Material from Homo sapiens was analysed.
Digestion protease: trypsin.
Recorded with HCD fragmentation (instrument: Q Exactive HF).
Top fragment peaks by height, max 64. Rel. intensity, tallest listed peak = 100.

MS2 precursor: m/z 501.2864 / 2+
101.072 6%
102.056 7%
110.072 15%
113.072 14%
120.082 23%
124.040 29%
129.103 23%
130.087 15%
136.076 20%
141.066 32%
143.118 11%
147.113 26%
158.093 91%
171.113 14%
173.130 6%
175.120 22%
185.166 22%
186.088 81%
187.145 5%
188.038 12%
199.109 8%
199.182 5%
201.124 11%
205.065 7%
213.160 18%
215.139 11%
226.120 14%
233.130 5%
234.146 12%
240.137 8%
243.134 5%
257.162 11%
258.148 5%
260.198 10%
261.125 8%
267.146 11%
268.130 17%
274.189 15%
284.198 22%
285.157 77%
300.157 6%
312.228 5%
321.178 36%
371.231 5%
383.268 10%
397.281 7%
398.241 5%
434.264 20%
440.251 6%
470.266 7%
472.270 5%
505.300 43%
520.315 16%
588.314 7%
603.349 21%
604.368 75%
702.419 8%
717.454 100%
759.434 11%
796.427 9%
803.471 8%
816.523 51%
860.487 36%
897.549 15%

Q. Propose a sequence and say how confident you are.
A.
1. TPQAVALSSK | 99%

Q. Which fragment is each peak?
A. 147.113: y1, 234.146: y2, 321.178: y3, 434.264: y4, 505.300: y5, 604.368: y6, 803.471: y8, 199.109: b2, 129.103: y1-H2O, 130.087: y1-NH3, 171.113: a2, 284.198: VAL internal, 371.231: VALS internal, 101.072: immonium Q

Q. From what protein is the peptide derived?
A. Cytochrome c1, heme protein, mitochondrial (CYC1, P08574), residues 41 to 50.

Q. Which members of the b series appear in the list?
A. b2.

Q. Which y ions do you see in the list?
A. y1, y2, y3, y4, y5, y6 and y8.